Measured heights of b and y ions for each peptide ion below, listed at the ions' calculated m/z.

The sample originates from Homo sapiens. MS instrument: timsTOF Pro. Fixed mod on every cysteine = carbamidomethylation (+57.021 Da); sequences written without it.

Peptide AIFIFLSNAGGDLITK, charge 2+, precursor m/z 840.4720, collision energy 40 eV
    1495.816 (52) [y14+]
    1348.747 (47) [y13+]
    1235.663 (53) [y12+]
    1088.595 (86) [y11+]
    977.545 (56) [b9+]
    975.511 (67) [y10+]
    888.479 (65) [y9+]
    792.465 (54) [b7+]
    774.436 (70) [y8+]
    705.433 (55) [b6+]
    703.398 (57) [y7+]
    646.377 (53) [y6+]
    592.349 (96) [b5+]
    474.329 (43) [y4+]
    445.281 (100) [b4+]
    332.197 (81) [b3+]
    248.160 (99) [y2+]

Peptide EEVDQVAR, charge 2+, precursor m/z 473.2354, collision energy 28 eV
    816.421 (10) [y7+]
    687.378 (74) [y6+]
    601.246 (8) [b5+]
    588.310 (100) [y5+]
    473.283 (37) [y4+]
    358.161 (12) [b3+]
    345.224 (11) [y3+]
    259.092 (20) [b2+]
    246.156 (12) [y2+]

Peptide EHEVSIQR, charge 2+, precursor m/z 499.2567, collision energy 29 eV
    868.464 (100) [y7+]
    731.405 (50) [y6+]
    695.336 (41) [b6+]
    602.362 (72) [y5+]
    503.294 (72) [y4+]
    396.151 (82) [b3+]
    267.109 (80) [b2+]

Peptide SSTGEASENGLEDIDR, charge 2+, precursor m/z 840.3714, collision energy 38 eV
    1218.560 (67) [y11+]
    1147.523 (35) [y10+]
    1060.491 (84) [y9+]
    931.448 (33) [y8+]
    817.405 (49) [y7+]
    760.384 (76) [y6+]
    749.295 (49) [b8+]
    647.299 (100) [y5+]
    518.257 (46) [y4+]
    403.230 (52) [y3+]

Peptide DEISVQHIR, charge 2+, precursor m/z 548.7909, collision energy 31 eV
    852.505 (32) [y7+]
    739.421 (100) [y6+]
    672.320 (25) [b6+]
    652.389 (30) [y5+]
    553.320 (31) [y4+]
    544.261 (30) [b5+]
    425.262 (51) [y3+]
    358.161 (18) [b3+]
    245.077 (48) [b2+]

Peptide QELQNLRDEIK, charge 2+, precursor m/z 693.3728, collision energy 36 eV
    1257.680 (32) [y10+]
    1239.633 (31) [b10+]
    1128.637 (30) [y9+]
    1126.549 (47) [b9+]
    1015.553 (49) [y8+]
    997.506 (100) [b8+]
    887.495 (25) [y7+]
    773.452 (37) [y6+]
    660.367 (35) [y5+]
    504.266 (27) [y4+]
    499.251 (44) [b4+]
    371.193 (64) [b3+]
    258.108 (22) [b2+]

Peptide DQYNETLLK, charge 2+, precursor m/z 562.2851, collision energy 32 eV
    880.477 (100) [y7+]
    717.414 (81) [y6+]
    603.371 (48) [y5+]
    407.156 (40) [b3+]
    373.281 (70) [y3+]

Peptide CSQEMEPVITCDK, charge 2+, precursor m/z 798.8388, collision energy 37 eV
    1349.608 (36) [y11+]
    1221.549 (27) [y10+]
    1092.506 (74) [y9+]
    1074.459 (71) [b9+]
    961.466 (51) [y8+]
    832.423 (100) [y7+]
    765.254 (72) [b6+]
    735.371 (21) [y6+]
    636.302 (76) [y5+]
    636.212 (45) [b5+]
    523.218 (62) [y4+]
    505.171 (53) [b4+]
    422.170 (38) [y3+]
    376.129 (47) [b3+]
    248.070 (72) [b2+]

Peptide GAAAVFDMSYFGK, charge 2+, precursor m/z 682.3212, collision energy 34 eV
    1235.577 (57) [y11+]
    1164.539 (57) [y10+]
    1093.502 (17) [y9+]
    994.434 (100) [y8+]
    847.365 (64) [y7+]
    601.298 (47) [y5+]
    517.277 (50) [b6+]